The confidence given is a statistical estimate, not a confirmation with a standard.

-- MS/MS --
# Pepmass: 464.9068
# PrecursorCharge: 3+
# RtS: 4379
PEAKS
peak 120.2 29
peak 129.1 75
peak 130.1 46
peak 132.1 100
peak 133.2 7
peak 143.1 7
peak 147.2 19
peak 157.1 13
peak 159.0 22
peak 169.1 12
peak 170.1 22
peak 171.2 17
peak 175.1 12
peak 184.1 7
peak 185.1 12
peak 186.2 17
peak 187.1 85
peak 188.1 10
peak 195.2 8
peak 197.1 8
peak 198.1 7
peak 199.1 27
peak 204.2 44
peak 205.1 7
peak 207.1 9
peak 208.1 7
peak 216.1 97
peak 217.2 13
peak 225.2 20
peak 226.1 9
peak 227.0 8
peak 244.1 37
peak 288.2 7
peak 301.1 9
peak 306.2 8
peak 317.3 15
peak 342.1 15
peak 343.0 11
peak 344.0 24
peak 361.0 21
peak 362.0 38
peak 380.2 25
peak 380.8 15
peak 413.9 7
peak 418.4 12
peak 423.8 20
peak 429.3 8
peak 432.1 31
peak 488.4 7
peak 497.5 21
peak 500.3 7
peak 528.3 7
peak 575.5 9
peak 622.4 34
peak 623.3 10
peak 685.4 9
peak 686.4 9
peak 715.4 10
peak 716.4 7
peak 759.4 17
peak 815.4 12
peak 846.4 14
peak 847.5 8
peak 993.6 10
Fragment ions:
Imm-F	120.2
y1-H2O	129.1
y1	147.2
Imm-W	159.0
y2-H2O	186.2
y2-NH3	187.1
y2	204.2
a2	216.1
b2	244.1
b3	301.1
y3	317.3
y7(2+)	380.2
y4	418.4
y8(2+)	423.8
y9(2+)	497.5
y11(2+)	575.5
y6	622.4
y6 isotope	623.3
y7	759.4
y8	846.4
y8 isotope	847.5
y9	993.6
Top candidate: GWGVFSHGFTLGK
P(correct): 99%
Chemical formula: C67H93N17O16
Theoretical neutral mass: 1391.6986 Da
Error: -0.0 ppm
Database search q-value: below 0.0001
Source protein: Hydrolase of the alpha/beta superfamily protein (MSMEG_6597, A0R6M1)
Taxon: Mycolicibacterium smegmatis
Observed mass: 1391.699 Da

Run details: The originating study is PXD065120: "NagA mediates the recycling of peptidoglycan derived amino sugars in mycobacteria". The biological source of the sample is Mycolicibacterium smegmatis. Experimental condition: material: whole cells; medium: Middlebrook 7H9; time: mid-exponential phase (OD600 0.8); genotype: wild type. Proteins were digested with trypsin. Analysis was carried out on Orbitrap Fusion. Fragment tolerance: 0.5 m/z.